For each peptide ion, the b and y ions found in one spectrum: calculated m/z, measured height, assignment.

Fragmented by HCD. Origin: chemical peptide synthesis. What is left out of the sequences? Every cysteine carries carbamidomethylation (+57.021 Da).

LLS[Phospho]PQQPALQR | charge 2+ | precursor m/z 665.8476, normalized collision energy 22
175.119		70 = y(1)
227.175		90 = b(2)
303.178		100 = y(2)
394.174		460 = b(3)
416.262		60 = y(3)
420.738		20 = y(7)^2
469.264		200 = y(8)^2
487.299		20 = y(4)
552.763		380 = y(9)^2
584.352		999 = y(5)
609.306		100 = y(10)^2
619.285		110 = b(5)
712.410		240 = y(6)
747.344		330 = b(6)
840.469		30 = y(7)
915.434		20 = b(8)
937.521		490 = y(8)
1028.518		30 = b(9)
1104.520		110 = y(9)
1156.576		30 = b(10)

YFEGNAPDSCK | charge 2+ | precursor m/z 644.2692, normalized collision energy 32
147.113		40 = y(1)
303.631		20 = y(5)^2
307.143		140 = y(2)
311.139		320 = b(2)
394.175		290 = y(3)
440.182		40 = b(3)
509.202		70 = y(4)
606.255		999 = y(5)
677.292		290 = y(6)
682.283		30 = b(6)
791.335		130 = y(7)
848.357		619 = y(8)
977.399		679 = y(9)
1124.468		150 = y(10)

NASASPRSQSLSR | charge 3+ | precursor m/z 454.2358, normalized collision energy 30
175.119		30 = y(1)
186.087		90 = b(2)
262.151		10 = y(2)
462.267		20 = y(4)
465.759		200 = y(8)^2
509.275		210 = y(9)^2
544.794		320 = y(10)^2
588.310		999 = y(11)^2
593.794		20 = b(12)^2
623.829		160 = y(12)^2
677.358		20 = y(6)

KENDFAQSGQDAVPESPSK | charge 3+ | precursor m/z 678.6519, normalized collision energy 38
147.113		60 = y(1)
234.145		90 = y(2)
258.145		20 = b(2)
322.666		160 = y(6)^2
331.198		460 = y(3)
372.188		20 = b(3)
418.230		430 = y(4)
487.215		130 = b(4)
529.262		30 = y(10)^2
547.272		70 = y(5)
634.283		140 = b(5)
644.325		999 = y(6)
705.320		170 = b(6)
743.393		110 = y(7)
814.430		60 = y(8)
833.379		120 = b(7)
920.411		40 = b(8)
929.457		70 = y(9)
977.432		30 = b(9)
1105.491		20 = b(10)
1220.518		20 = b(11)
1291.555		20 = b(12)

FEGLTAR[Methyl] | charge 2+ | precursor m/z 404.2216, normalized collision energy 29
189.135		80 = y(1)
260.172		40 = y(2)
277.118		130 = b(2)
334.140		60 = b(3)
361.219		130 = y(3)
474.303		50 = y(4)
531.325		999 = y(5)
660.367		300 = y(6)

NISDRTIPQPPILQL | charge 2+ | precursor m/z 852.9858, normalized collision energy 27
228.134		40 = b(2)
260.160		120 = y(2)
373.245		100 = y(3)
513.272		60 = b(9)^2
561.799		120 = b(10)^2
583.381		40 = y(5)
586.294		20 = b(5)
610.325		100 = b(11)^2
666.867		70 = b(12)^2
680.434		969 = y(6)
687.342		40 = b(6)
723.409		70 = b(13)^2
787.438		60 = b(14)^2
800.426		559 = b(7)
897.479		20 = b(8)
905.545		230 = y(8)
1025.537		999 = b(9)
1122.590		30 = b(10)
1332.727		220 = b(12)
1390.805		20 = y(12)
1445.811		200 = b(13)
1477.837		50 = y(13)

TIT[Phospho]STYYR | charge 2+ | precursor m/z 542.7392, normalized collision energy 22
175.119		50 = y(1)
215.139		679 = b(2)
338.182		70 = y(2)
396.153		150 = b(3)
492.215		90 = y(7)^2
501.246		160 = y(3)
602.293		190 = y(4)
689.325		280 = y(5)
870.339		999 = y(6)

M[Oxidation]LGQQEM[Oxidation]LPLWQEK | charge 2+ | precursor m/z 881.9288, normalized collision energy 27
147.113		50 = y(1)
261.127		270 = b(2)
276.155		130 = y(2)
318.148		90 = b(3)
404.214		250 = y(3)
446.207		130 = b(4)
574.265		90 = b(5)
590.293		300 = y(4)
659.329		40 = y(10)^2
703.308		60 = b(6)
751.869		60 = y(12)^2
800.430		999 = y(6)
808.411		30 = y(13)^2
913.514		190 = y(7)
963.427		150 = b(8)
1060.550		190 = y(8)
1173.564		60 = b(10)
1189.592		250 = y(9)
1317.651		180 = y(10)
1359.644		40 = b(11)
1445.709		50 = y(11)
1487.702		20 = b(12)
1502.731		170 = y(12)
1616.745		10 = b(13)

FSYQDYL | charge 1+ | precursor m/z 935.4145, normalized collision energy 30
132.102		89 = y(1)
235.108		999 = b(2)
295.165		482 = y(2)
398.171		571 = b(3)
526.230		518 = b(4)
538.251		178 = y(4)
641.257		803 = b(5)

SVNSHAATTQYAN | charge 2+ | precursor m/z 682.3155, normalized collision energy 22
133.061		340 = y(1)
187.108		50 = b(2)
204.098		509 = y(2)
301.151		20 = b(3)
367.161		380 = y(3)
495.220		110 = y(4)
499.239		350 = b(10)^2
525.242		30 = b(5)
580.770		949 = b(11)^2
589.265		40 = y(11)^2
596.279		160 = b(6)
616.289		999 = b(12)^2
667.316		170 = b(7)
697.315		70 = y(6)
768.363		180 = b(8)
839.389		10 = y(8)
869.411		110 = b(9)
997.470		519 = b(10)
1063.480		10 = y(10)
1160.533		400 = b(11)
1177.523		30 = y(11)
1231.570		180 = b(12)

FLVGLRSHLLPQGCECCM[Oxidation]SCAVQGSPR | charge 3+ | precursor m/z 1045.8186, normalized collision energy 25
175.119		30 = y(1)
261.160		40 = b(2)
272.172		100 = y(2)
359.204		50 = y(3)
416.225		150 = y(4)
512.309		40 = b(9)^2
544.284		180 = y(5)
568.851		80 = b(10)^2
643.352		40 = y(6)
681.406		60 = b(12)^2
686.435		20 = b(6)
709.917		20 = b(13)^2
714.389		40 = y(7)
854.454		50 = b(15)^2
874.420		50 = y(8)
887.825		40 = y(15)^2
910.526		80 = b(8)
934.469		30 = b(16)^2
961.452		60 = y(9)
1000.381		999 = y(17)^2
1014.484		30 = b(17)^2
1023.610		150 = b(9)
1056.923		150 = y(18)^2
1088.002		50 = b(18)^2
1108.487		20 = y(10)
1131.518		20 = b(19)^2
1136.694		699 = b(10)
1225.510		30 = y(21)^2
1247.052		40 = b(21)^2
1268.518		40 = y(11)
1296.586		70 = b(22)^2
1303.561		20 = y(22)^2
1360.615		50 = b(23)^2
1389.126		40 = b(24)^2
1428.549		40 = y(12)
1432.642		50 = b(25)^2
1438.148		30 = y(25)^2
1557.591		30 = y(13)
1774.643		20 = y(15)

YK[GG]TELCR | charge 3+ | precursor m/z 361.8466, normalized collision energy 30
136.074		999 = imm Y
175.119		370 = y(1)
203.608		20 = b(2)^2
224.620		50 = y(3)^2
335.150		819 = y(2)
406.208		80 = b(2)
448.234		769 = y(3)
460.735		20 = y(6)^2
507.256		60 = b(3)
577.276		370 = y(4)
636.299		20 = b(4)
678.324		599 = y(5)